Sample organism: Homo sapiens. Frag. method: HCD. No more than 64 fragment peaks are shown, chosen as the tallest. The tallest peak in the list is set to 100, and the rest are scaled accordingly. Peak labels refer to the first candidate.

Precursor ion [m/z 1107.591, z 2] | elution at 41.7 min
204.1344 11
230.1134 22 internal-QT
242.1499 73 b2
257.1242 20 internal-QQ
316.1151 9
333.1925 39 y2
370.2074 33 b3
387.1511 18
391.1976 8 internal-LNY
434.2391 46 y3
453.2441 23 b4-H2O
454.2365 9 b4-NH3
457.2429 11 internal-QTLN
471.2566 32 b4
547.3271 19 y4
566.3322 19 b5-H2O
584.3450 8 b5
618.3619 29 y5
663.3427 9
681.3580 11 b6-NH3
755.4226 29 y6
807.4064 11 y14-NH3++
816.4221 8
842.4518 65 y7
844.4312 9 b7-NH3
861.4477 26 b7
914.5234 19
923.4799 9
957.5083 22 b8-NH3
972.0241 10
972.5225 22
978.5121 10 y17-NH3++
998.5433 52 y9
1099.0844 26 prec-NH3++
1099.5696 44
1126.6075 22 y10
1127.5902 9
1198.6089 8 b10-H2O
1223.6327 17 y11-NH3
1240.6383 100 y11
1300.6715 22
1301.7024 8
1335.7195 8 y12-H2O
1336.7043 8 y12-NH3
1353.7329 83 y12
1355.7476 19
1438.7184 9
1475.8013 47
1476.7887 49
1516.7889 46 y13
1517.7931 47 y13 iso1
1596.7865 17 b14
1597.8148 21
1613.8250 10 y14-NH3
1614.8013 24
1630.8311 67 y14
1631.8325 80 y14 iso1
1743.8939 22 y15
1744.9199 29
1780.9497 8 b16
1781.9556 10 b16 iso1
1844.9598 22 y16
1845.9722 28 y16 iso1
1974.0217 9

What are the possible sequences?
LQQTLNYINQGVSHALTWK
Reliability: secure, 99%
Close rivals: none found

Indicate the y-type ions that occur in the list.
y2, y3, y4, y5, y6, y7, y9, y10, y11, y12, y13, y14, y15 and y16.

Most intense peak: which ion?
m/z 1240.6383 is assigned as y11, that is, the last 11 residues (NQGVSHALTWK), charge 1+.

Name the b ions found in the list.
b2, b3, b4, b5, b7, b14 and b16.